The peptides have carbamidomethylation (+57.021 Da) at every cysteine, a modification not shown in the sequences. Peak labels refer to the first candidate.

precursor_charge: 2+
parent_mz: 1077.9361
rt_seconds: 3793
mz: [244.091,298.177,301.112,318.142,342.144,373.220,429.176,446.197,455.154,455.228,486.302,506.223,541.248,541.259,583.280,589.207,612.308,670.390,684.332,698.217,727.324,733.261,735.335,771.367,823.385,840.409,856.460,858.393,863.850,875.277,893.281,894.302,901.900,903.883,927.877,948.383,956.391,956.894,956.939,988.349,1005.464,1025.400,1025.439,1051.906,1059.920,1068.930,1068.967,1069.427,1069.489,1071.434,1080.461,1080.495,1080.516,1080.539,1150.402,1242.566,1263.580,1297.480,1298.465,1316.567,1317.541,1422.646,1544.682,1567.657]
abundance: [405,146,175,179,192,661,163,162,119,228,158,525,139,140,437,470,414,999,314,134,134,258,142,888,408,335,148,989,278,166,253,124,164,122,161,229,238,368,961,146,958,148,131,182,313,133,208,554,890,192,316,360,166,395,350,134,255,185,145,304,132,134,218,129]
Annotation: [(244.091, "b2"), (301.112, "b3"), (342.144, "y3"), (429.176, "b4"), (455.228, "y4"), (583.280, "y6"), (589.207, "b5"), (684.332, "y7"), (733.261, "b7"), (771.367, "y8"), (858.393, "y9"), (863.850, "y16^2"), (875.277, "b8-H2O"), (893.281, "b8"), (927.877, "y17^2"), (956.391, "y18^2"), (956.894, "y18^2 isotope"), (1005.464, "y10"), (1068.930, "precursor-H2O^2"), (1069.427, "precursor-NH3^2"), (1150.402, "b10"), (1297.480, "b11")]
Putative IDs:
* DQGQCGSCWAFSSTGALEGH (very high, 99%)
Modifications: only the fixed ones | Intensity explained: 42% | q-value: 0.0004 | Peptide ends: one end was not made by the enzyme | Order not shown by the fragments: D1-Q2, G6-S7, W9-A10, G15-A16, E18-H20

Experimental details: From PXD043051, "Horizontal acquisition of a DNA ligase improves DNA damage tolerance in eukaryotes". Species sampled: Adineta vaga. Sample conditions: material: whole animal soluble protein extract. Digested with trypsin. Instrument used: timsTOF Pro.